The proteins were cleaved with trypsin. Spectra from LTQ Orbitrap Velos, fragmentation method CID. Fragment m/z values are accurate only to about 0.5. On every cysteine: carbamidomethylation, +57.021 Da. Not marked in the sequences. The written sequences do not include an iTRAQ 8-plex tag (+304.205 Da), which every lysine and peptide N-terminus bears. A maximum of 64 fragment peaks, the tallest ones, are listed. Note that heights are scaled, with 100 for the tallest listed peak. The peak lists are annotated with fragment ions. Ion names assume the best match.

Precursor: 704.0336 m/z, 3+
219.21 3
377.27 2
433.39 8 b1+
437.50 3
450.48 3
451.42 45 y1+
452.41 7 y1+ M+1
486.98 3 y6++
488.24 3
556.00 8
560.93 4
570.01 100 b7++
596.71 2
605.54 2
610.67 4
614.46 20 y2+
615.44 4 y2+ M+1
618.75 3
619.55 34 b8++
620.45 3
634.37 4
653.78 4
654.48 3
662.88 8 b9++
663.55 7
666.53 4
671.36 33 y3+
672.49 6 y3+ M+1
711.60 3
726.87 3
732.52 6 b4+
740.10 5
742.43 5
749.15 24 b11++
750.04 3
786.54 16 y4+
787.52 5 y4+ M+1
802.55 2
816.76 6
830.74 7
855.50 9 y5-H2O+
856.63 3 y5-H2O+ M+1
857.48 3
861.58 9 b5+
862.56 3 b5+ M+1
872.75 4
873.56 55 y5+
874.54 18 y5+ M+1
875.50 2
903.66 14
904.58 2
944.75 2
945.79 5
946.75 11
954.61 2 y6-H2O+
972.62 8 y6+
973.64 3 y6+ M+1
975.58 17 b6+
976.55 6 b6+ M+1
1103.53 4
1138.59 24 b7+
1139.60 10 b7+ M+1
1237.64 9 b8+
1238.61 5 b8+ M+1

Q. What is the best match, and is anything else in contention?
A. QGELENYVSDGYK
Confidence: very high

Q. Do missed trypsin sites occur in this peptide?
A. The peptide contains none.

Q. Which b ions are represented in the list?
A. b1, b4, b5, b6, b7, b8, b9 and b11.

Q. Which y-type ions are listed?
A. y1, y2, y3, y4, y5 and y6.

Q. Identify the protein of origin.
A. BAR/IMD domain-containing adapter protein 2 (Baiap2, Q6GMN2, Rattus norvegicus), residues 172 to 184.